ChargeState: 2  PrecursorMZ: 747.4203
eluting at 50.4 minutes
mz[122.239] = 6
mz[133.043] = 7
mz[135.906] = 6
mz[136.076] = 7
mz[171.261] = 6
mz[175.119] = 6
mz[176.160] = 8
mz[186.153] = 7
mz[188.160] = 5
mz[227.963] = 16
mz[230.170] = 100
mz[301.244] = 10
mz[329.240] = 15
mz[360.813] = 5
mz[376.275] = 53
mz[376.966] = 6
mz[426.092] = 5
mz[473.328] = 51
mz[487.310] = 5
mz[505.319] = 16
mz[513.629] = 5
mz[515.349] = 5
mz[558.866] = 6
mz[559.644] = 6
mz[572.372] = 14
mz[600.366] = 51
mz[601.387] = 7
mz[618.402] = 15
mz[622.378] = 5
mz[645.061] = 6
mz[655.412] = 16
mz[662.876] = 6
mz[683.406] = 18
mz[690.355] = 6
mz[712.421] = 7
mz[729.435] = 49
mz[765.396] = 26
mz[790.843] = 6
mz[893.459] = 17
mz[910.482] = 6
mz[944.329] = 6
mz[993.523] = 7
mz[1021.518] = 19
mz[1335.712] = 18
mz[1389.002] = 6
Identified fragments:
* 230.170 = cleaved tag
* 301.244 = a1
* 329.240 = b1
* 376.275 = y1
* 473.328 = y2
* 601.387 = y3
* 712.421 = y4-NH3
* 729.435 = y4
* 765.396 = b5
* 893.459 = b6
* 993.523 = a7
* 1021.518 = b7
Match: [+229.1629]-VSSFDQQPK[+229.1629] (99%)
Modified residues: a TMT 6/10/11-plex tag on the N-terminus and a TMT 6/10/11-plex tag on K9
Formula: C61[13C]8H110N14[15N]2O20
Error: -2.1 ppm
Bond coverage: 5 of 8
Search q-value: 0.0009
Stretches of unproven order: S2-D5

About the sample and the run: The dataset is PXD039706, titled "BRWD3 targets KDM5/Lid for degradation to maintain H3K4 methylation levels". Sample species: Drosophila melanogaster. Protease for the digest: trypsin. The instrument in this experiment was Orbitrap Fusion; ions were fragmented by HCD.